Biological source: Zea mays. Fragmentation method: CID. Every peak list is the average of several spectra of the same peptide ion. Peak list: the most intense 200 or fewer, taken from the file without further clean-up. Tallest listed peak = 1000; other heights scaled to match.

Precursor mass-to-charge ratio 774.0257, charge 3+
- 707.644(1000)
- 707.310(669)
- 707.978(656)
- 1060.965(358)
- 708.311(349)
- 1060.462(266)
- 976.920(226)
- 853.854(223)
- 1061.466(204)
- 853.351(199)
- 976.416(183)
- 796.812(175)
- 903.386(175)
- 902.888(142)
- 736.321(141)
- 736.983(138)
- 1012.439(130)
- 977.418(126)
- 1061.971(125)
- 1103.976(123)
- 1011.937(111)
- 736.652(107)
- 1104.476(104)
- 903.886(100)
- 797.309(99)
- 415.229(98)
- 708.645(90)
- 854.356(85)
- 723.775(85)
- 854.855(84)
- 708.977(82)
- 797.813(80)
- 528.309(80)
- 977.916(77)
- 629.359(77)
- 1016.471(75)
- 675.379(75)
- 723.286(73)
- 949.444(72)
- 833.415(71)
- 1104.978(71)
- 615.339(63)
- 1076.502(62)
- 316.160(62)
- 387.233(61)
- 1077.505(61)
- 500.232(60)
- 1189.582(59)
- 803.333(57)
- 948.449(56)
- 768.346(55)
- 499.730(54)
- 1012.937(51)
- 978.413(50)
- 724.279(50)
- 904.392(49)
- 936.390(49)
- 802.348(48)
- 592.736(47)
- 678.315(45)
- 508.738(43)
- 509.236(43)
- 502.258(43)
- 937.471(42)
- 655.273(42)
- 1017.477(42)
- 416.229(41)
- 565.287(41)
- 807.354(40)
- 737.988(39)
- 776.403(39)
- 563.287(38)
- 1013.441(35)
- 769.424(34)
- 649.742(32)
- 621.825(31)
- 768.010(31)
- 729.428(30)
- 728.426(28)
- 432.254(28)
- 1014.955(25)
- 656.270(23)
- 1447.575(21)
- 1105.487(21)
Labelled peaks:
- internal PAF, 316.160
- y3-NH3, 415.229
- y3-NH3 isotope, 416.229
- y3, 432.254
- internal PAFVL, 528.309
- y4, 563.287
- b6, 615.339
- y10++, 649.742
- internal PAFVLF, 675.379
- y5, 678.315
- y17+++, 707.310
- y17+++ isotope, 707.644
- y17+++ 2nd isotope, 707.978
- y17+++ 3rd isotope, 708.311
- y11++, 723.286
- b7, 728.426
- y18+++, 736.321
- y18+++ isotope, 736.652
- y18+++ 2nd isotope, 736.983
- parent-H2O+++, 768.010
- parent-NH3+++, 768.346
- y12++, 796.812
- y12++ isotope, 797.309
- y12++ 2nd isotope, 797.813
- y6, 807.354
- y13++, 853.351
- y13++ isotope, 853.854
- y13++ 2nd isotope, 854.356
- y13++ 3rd isotope, 854.855
- y14++, 902.888
- y14++ isotope, 903.386
- y14++ 2nd isotope, 903.886
- y14++ 3rd isotope, 904.392
- y7, 936.390
- y15++, 976.416
- y15++ isotope, 976.920
- y15++ 2nd isotope, 977.418
- y15++ 3rd isotope, 977.916
- y16++, 1011.937
- y16++ isotope, 1012.439
- y16++ 2nd isotope, 1012.937
- y16++ 3rd isotope, 1013.441
- y17++, 1060.462
- y17++ isotope, 1060.965
- y17++ 2nd isotope, 1061.466
- y17++ 3rd isotope, 1061.971
- y18++, 1103.976
- y18++ isotope, 1104.476
- y18++ 2nd isotope, 1104.978
- y18++ 3rd isotope, 1105.487
Interpretation: ISPAFVLFFDC[Carbamidomethyl]SEEDMEKR
Reliability: high, 99%
Could also be: none
Theoretical neutral mass: 2319.0552 Da | Order not fixed by the main ion series: D10-S12, E17-R19